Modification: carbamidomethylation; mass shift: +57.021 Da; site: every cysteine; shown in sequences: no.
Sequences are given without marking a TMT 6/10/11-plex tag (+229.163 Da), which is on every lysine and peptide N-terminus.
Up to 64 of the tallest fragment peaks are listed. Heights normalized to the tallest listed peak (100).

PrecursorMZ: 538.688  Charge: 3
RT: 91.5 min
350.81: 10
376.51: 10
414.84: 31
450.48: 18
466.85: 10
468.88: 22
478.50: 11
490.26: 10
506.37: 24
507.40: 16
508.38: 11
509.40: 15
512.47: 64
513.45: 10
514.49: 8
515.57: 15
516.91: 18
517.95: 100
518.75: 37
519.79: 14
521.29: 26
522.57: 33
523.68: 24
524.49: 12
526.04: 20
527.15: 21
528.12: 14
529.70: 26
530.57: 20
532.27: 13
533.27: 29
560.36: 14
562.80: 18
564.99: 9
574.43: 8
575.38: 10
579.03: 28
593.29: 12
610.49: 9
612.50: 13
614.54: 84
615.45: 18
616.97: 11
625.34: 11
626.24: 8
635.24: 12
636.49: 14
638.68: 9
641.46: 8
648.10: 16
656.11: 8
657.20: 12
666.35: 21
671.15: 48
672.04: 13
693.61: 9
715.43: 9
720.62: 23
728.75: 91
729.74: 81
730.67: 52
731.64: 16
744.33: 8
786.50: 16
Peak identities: 715.43 = y7, 786.50 = y8 +A, 414.84 = b3²⁺ +KLQ, 522.57 = b6²⁺ +AGS, 579.03 = b7²⁺ +I, 614.54 = b8²⁺ +A, 671.15 = b9²⁺ +I, 720.62 = b10²⁺ +V
Top hit: KLQAGSIAIVR
Assignment confidence: 99%
Also possible: none
Elemental formula: C67[13C]8H134N18[15N]2O18 | Calculated mass: 1613.0394 Da | Explained intensity: 19% | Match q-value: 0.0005 | Protein match: Mixed lineage kinase domain-like protein (MLKL, Q8NB16) | Residues: 234-244 | Organism: Homo sapiens | Order not shown by the fragments: K1-Q3, G5-S6

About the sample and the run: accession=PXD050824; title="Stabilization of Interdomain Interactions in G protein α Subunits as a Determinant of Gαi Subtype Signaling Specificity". This one is from Homo sapiens. Proximity-labeling proteomics compared the interaction partners of the closely related G protein subunits Gαi1 and Gαi2 to explain why Gαi1 engages targets such as PDZ-RhoGEF more strongly. Labeled proteins were digested on bead, multiplexed with TMT 11-plex and fractionated, so each run mixes all conditions. Peptides were produced with trypsin as the protease. The fragmentation method was CID, and the measurements were made on Orbitrap Fusion. Fragment m/z values are accurate only to about 0.5.